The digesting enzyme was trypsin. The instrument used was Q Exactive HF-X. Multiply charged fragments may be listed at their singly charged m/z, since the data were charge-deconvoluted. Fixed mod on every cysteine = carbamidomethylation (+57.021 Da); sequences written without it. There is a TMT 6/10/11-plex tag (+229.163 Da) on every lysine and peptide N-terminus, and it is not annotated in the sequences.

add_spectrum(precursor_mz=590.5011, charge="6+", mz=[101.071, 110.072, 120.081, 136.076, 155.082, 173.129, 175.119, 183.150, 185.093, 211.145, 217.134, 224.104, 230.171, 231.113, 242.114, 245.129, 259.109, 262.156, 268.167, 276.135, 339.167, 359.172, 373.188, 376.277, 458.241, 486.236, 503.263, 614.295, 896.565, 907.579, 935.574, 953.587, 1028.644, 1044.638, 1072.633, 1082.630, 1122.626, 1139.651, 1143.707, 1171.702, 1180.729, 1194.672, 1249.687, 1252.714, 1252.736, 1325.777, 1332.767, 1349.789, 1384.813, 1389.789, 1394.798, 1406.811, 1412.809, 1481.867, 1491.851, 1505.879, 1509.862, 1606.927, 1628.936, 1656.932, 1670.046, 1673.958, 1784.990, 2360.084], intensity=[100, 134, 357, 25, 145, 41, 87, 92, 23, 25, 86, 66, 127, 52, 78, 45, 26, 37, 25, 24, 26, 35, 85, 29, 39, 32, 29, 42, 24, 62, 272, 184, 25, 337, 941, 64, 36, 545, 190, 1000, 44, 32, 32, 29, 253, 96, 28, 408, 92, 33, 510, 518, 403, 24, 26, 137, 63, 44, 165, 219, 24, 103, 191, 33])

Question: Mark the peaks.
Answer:
y1+ +R: 175.12
y6+: 896.57
y7+ +G: 953.59
y8+ +E: 1082.63
y9+ +G: 1139.65
y10+ +L: 1252.74
y11+ +P: 1349.79
y12+ +G: 1406.81
y13+ +V: 1505.88
y14+ +T: 1606.93
b4+: 935.57
b5+ +H: 1072.63
b6+ +V: 1171.70
b8+ +PG: 1325.78
b9+ +S: 1412.81
b10+ +P: 1509.86
b11+ +F: 1656.93
b12+ +Q: 1784.99
y9-NH3+: 1122.63
y11-NH3+: 1332.77
y12-NH3+: 1389.79
b9-H2O+: 1394.80
b10-H2O+: 1491.85
a4+: 907.58
a5+: 1044.64
a6+: 1143.71
a9+: 1384.81
a10+: 1481.87
a11+: 1628.94
internal-PG: 155.08
internal-PL-CO: 183.15
internal-SP: 185.09
internal-PL: 211.15
internal-PF-CO: 217.13
internal-PGS-H2O: 224.10
internal-PGS: 242.11
internal-PF: 245.13
internal-GPL: 268.17
internal-FQ: 276.14
internal-PGSP: 339.17
internal-PFQ: 373.19
internal-PGSPF: 486.24
internal-PGSPFQ: 614.30
Q immonium: 101.07
H immonium: 110.07
F immonium: 120.08
Y immonium: 136.08
cleaved tag: 230.17

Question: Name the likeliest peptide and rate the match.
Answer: YKGQHVPGSPFQFTVGPLGEGGAHKVR
Certainty: very strong, 99%

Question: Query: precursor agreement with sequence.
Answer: We calculate m/z 590.5008, so the error is +0.5 ppm.

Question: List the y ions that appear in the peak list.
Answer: y1, y6, y7, y8, y9, y10, y11, y12, y13 and y14.